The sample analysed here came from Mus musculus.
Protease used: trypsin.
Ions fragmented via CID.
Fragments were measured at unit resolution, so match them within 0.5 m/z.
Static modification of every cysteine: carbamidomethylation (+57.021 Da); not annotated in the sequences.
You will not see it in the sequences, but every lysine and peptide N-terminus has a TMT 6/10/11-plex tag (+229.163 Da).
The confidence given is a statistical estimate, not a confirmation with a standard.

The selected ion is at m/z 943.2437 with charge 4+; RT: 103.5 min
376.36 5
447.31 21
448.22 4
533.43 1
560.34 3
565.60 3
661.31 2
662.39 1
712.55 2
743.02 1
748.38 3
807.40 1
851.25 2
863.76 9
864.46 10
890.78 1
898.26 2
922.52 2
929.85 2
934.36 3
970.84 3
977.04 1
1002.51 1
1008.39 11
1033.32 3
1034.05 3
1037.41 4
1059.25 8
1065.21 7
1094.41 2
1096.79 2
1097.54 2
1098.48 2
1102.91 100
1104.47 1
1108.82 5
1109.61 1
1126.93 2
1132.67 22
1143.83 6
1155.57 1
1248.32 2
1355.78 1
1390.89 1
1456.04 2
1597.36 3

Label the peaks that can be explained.
y1 +K at 376.36; y2 +A at 447.31; y3 +I at 560.34; y5 +ST at 748.38; y9 at 1132.67; y20++ at 1143.83; b10++ at 565.60; b15++ at 863.76; y2 isotope at 448.22

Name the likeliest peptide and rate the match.
- TGAAGDSLARPEEELPEIENGQGSAAEISTIAK	very high

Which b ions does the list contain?
b10 and b15.

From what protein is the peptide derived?
Protein phosphatase 1 regulatory subunit 29 (Elfn2, Q68FM6), residues 507 to 539.

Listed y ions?
y1, y2, y3, y5, y9 and y20.

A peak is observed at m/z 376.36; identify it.
m/z 376.36 represents y1, namely the last residue (K), charge 1+.